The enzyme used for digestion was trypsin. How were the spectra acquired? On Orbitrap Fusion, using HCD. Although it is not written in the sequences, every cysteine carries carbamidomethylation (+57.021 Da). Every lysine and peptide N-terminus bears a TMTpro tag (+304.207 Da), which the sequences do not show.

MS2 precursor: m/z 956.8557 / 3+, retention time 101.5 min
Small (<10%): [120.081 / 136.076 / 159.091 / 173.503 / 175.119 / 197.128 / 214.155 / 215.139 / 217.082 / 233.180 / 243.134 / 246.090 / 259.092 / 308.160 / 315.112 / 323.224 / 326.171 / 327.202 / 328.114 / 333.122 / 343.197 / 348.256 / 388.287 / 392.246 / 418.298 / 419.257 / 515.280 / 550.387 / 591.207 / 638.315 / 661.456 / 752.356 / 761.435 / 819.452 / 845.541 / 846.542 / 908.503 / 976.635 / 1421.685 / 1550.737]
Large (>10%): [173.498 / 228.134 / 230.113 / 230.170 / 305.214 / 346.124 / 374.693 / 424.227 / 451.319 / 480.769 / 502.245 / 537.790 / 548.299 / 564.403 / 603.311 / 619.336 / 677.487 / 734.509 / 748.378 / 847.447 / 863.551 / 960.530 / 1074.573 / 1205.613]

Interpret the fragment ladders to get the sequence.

Taking the precursor at m/z 956.8557 with its charge of 3+, we get a neutral mass of 2867.545 Da.

y ladder as read from the C-terminus, with water plus a proton (19.018) as the base:
y1 451.319: +432.301 = K(+304.21)
y2 564.403: +113.084 = L/I
y3 677.487: +113.084 = L/I
y4 734.509: +57.022 = G
y5 863.551: +129.042 = E
y6 976.635: +113.084 = L/I
How far from the last y ion to MH+? 1891.92 = an open gap

b ladder from the N-terminus, baseline proton = 1.007:
b1 419.257: +418.250 = N with the terminal +304.21
b2 548.299: +129.042 = E
b3 619.336: +71.037 = A
b4 748.378: +129.042 = E
b5 847.447: +99.069 = V
b6 960.530: +113.083 = L/I
b7 1074.573: +114.043 = N
b8 1205.613: +131.040 = M
b10 1421.685: +216.072 = possibly D + T, or E + S
b11 1550.737: +129.052 = E

The complement of y 976.635 lies 342.19 from b 1550.737: possibly R + W

These singly charged ions give only part of the sequence: NEAEVLNM[216.072 Da]E[342.19 Da]LEGLLK. L = Leu or Ile.

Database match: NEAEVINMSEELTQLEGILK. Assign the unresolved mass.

SE weighs 216.075, for the gap of 216.072.
LTQ weighs 342.190, for the gap of 342.19.
Peptide mass: 2867.545 Da (calculated).

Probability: 0.99
Ions assigned:
int LT-H2O 197.128
int LT 215.139
int SE 217.082
int IN 228.134
int TQ 230.113
int EL 243.134
int NM 246.090
int EE 259.092
cleaved tag 305.214
int NMS-H2O 315.112
int VIN 327.202
int SEE-H2O 328.114
int NMS 333.122
int LTQ 343.197
int SEE 346.124
b1+ 419.257
y1+ 451.319
b2+ 548.299
y2+ 564.403
b3+ 619.336
y3+ 677.487
y4+ 734.509
b4+ 748.378
a5+ 819.452
y5-H2O+ 845.541
b5+ 847.447
y5+ 863.551
b6+ 960.530
y6+ 976.635
b7+ 1074.573
b8+ 1205.613
b10+ 1421.685
b11+ 1550.737